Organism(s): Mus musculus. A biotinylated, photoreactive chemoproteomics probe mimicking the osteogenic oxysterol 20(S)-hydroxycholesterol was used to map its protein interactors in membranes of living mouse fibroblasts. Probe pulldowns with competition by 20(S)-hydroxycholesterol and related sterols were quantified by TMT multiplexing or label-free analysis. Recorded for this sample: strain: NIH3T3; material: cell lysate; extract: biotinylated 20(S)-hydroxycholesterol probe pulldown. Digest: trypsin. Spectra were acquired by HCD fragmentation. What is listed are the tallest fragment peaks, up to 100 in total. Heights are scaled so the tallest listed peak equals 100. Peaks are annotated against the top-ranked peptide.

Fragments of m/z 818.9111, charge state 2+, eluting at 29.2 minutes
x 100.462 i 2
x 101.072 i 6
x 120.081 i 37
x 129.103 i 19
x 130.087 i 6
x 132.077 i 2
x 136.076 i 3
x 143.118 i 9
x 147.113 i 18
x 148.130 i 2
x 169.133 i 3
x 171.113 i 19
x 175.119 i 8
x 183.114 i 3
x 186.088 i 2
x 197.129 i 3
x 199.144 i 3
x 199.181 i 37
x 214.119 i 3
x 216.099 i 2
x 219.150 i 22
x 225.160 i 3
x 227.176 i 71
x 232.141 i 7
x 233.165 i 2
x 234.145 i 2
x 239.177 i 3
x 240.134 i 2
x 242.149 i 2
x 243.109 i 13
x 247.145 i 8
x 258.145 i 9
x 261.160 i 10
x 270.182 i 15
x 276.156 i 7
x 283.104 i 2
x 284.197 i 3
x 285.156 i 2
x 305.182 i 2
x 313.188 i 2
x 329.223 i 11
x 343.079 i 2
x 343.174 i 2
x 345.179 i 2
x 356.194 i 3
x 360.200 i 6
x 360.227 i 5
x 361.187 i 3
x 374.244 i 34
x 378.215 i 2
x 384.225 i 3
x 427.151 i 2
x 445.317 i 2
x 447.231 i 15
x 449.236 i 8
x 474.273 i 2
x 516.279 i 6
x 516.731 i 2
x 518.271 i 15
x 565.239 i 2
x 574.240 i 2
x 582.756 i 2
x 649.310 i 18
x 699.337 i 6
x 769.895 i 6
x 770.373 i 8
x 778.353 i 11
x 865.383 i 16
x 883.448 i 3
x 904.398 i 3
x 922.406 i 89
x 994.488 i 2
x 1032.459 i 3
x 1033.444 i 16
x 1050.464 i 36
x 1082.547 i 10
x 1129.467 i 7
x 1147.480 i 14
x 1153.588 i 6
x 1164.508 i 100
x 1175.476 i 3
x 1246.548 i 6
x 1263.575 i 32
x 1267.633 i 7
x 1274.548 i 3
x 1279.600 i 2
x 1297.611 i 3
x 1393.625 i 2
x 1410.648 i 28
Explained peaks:
Q immonium: 101.072
F immonium: 120.081
y1: 175.119
QG internal: 186.088
a2: 199.181
VN internal: 214.119
SQ internal: 216.099
FV-CO internal: 219.150
b2: 227.176
y2: 232.141
LF-CO internal: 233.165
NQ internal: 243.109
FV internal: 247.145
LF internal: 261.160
y3-NH3: 343.174
y3: 360.200
LFV internal: 360.227
FVN internal: 361.187
b3: 374.244
y4: 447.231
LFVN internal: 474.273
y10-H2O++: 516.731
y5: 518.271
y11-NH3++: 574.240
y11++: 582.756
y6: 649.310
y7: 778.353
y8: 865.383
y9-H2O: 904.398
y9: 922.406
y10-H2O: 1032.459
y10-NH3: 1033.444
y10: 1050.464
y11-NH3: 1147.480
y11: 1164.508
y12-NH3: 1246.548
y12: 1263.575
y13-NH3: 1393.625
y13: 1410.648
Peptide call: ILFVNQGSEMASQGR
P(correct): 99%
Matched intensity: 73%
Cleavages seen: 13 of 14
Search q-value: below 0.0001
Measured neutral mass: 1635.808 Da
Order not fixed by the main ion series: none